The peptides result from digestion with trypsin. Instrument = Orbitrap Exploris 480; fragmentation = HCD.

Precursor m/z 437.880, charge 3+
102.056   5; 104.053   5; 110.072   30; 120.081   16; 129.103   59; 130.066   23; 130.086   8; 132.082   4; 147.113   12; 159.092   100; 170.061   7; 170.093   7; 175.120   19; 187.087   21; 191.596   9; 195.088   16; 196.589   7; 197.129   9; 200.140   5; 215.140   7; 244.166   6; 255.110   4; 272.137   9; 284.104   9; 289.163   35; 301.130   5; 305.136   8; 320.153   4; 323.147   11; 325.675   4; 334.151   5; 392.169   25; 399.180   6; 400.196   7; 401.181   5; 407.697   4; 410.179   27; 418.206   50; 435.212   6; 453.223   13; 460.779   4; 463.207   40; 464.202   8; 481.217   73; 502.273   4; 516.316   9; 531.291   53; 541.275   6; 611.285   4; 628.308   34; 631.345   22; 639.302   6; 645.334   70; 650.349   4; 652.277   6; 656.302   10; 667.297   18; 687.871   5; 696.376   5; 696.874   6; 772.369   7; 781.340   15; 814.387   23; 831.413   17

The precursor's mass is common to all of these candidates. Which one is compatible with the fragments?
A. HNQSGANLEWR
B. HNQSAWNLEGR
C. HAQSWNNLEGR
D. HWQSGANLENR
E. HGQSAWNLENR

Choice E (HGQSAWNLENR).

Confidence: very strong
Fragment assignments:
Imm-E 102.056
Imm-H 110.072
Imm-W 159.092
y1 175.120
b2 195.088
b4-H2O 2+ 196.589
y2-NH3 272.137
y2 289.163
internal-WN 301.130
b3-H2O 305.136
b3 323.147
b6 2+ 334.151
b4-H2O 392.169
y3-H2O 400.196
y3-NH3 401.181
y6-NH3 2+ 407.697
b4 410.179
y3 418.206
a5 453.223
b5-H2O 463.207
b5 481.217
y4 531.291
y5-NH3 628.308
a6 639.302
y5 645.334
b6 667.297
b7 781.340
y6-NH3 814.387
y6 831.413